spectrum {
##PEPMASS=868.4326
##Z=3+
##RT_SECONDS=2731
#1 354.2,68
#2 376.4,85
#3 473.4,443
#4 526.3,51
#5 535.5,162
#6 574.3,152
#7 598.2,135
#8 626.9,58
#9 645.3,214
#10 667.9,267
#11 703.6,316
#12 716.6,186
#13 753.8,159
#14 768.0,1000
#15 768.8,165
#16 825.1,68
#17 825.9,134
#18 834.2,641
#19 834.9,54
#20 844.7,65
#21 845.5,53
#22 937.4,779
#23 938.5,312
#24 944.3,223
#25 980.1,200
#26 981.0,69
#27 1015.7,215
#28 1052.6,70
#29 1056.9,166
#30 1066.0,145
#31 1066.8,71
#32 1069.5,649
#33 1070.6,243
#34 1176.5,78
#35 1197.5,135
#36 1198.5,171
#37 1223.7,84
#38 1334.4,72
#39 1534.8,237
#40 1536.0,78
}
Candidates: {"[TMT6plex]-MMWGSDPYHAEPQQAATPK[TMT6plex]": "very strong"}
Modified residues: a TMT 6/10/11-plex tag on the N-terminus and a TMT 6/10/11-plex tag on K19 | Theoretical neutral mass: 2602.2714 Da | Error: +1.8 ppm | Matched intensity: 86% | Protein's organism: Mus musculus | Order taken from the database: M1-D6, P7-Y8, P12-Q13
Peaks accounted for:
y(1): 376.4
y(2): 473.4
y(3): 574.3
y(4): 645.3
y(5): 716.6
y(6): 844.7
y(8): 1069.5
y(8)^2+: 535.5
y(9): 1198.5
y(13)^2+: 834.2
b(6): 937.4
b(8): 1197.5
b(9): 1334.4
b(9)^2+: 667.9
b(11): 1534.8
b(11)^2+: 768.0
b(14)^2+: 944.3
b(15)^2+: 980.1
b(16)^2+: 1015.7
b(17)^2+: 1066.0
y(8)-NH3: 1052.6
y(13)-H2O^2+: 825.1
b(10)^2+ or y(11)^2+: 703.6
y(17)^2+ or b(17)-H2O^2+: 1056.9
b(6) iso1: 938.5
y(8) iso1: 1070.6
b(11) iso1: 1536.0

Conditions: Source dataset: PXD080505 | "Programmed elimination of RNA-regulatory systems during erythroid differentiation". Species in the dataset: Homo sapiens and Mus musculus. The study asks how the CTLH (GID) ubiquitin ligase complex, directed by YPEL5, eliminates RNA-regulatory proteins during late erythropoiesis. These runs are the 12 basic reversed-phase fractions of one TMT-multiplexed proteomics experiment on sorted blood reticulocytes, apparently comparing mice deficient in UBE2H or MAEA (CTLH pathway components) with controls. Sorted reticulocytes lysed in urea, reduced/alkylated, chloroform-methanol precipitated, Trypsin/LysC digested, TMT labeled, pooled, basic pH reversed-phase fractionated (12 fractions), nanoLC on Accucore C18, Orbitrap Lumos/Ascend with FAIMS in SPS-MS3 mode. Conditions of this sample: material: sorted blood reticulocytes; method: TMT multiplexed, SPS-MS3 with FAIMS; fraction: BPRP fraction 09. Peptides were produced with trypsin as the protease. Fragmentation type: CID. The fragment scans are low resolution (about ±0.5 m/z).